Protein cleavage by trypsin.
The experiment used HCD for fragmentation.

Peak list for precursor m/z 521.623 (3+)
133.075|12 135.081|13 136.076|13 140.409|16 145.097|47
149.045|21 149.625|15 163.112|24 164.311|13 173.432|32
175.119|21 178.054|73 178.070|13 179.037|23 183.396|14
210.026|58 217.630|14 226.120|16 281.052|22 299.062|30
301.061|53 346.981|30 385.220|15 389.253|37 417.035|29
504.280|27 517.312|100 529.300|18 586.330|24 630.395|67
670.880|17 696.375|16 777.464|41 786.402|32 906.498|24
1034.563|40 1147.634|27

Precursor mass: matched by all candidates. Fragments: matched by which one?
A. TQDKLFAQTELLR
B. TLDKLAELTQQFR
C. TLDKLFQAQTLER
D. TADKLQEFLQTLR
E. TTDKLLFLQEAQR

D, i.e. TADKLQEFLQTLR. Matching b and y ions: 2 for A, 1 for B, 1 for C, 9 for D and 1 for E.

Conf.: high, 99%
Interpreted peaks:
  517.312 y4+
  630.395 y5+
  145.097 a2+
  777.464 y6+
  1034.563 y8+
  389.253 y3+
  786.402 b7+
  906.498 y7+
  175.119 y1+
  529.300 b5+